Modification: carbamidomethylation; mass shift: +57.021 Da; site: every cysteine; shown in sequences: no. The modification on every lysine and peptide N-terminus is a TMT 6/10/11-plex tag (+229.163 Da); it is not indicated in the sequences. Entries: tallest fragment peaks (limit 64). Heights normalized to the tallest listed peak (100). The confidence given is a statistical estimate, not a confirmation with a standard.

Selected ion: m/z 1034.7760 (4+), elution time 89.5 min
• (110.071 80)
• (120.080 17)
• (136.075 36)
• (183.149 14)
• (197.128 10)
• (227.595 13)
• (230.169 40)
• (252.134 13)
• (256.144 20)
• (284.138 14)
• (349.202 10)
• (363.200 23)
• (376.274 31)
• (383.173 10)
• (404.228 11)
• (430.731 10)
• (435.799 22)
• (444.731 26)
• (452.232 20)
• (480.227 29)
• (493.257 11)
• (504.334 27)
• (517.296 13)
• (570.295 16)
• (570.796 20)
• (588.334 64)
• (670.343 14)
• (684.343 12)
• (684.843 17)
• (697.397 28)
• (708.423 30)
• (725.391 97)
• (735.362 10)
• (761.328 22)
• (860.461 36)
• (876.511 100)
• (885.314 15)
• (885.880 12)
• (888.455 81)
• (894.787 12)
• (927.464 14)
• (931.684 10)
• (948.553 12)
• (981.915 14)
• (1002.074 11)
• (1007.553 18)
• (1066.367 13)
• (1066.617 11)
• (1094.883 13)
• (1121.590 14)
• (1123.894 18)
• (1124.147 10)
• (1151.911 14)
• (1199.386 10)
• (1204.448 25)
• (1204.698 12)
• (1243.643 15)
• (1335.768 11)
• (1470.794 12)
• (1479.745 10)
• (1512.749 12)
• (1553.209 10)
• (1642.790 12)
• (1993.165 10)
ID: WTAHYPPGPMPWPVLGNLLHMDFQNMPAGFQK
Est. probability: 90%
Mods: only the fixed ones
Calculated monoisotopic mass: 4135.0829 Da
Protein match: Cytochrome P450 (Cyp2d22, Q9JKY7)
Location: 32-63
Species: Mus musculus
Measured neutral mass: 4135.075 Da
Order taken from the database: W1-T2, P7-G8, P9-M10, P11-W12, P13-H20, M21-Q24, P27-A28, G29-F30
Peak labels: y6 = 876.51, b4 = 725.39, b5 = 888.46, immonium H = 110.07, b3 = 588.33, whole tag = 230.17, a5 = 860.46, immonium Y = 136.08, y1 = 376.27, y4 = 708.42, int(PPGPM) = 480.23, a4 = 697.40, y2 = 504.33, b5++ = 444.73, b4++ = 363.20, b8++ M+1 = 570.80, int(PW-CO) = 256.14, y7 = 1007.55, immonium F = 120.08, b10++ M+1 = 684.84, b8++ = 570.30, y20++ = 1243.64, int(PW) = 284.14, y8 = 1121.59, int(PPG) = 252.13, b2 = 517.30, b10++ = 684.34, y12 = 1642.79, b6++ = 493.26, int(PGPM) = 383.17, int(PV) = 197.13

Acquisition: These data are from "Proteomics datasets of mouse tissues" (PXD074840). The sample derives from Mus musculus. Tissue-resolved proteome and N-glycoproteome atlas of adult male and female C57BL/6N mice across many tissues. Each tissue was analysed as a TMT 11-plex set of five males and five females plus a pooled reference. Sample conditions: strain: C57BL/6N; sex: male and female mixed in TMT set. Proteins were subjected to digestion with trypsin. The instrument in this experiment was Orbitrap Exploris 240; ions were fragmented by HCD.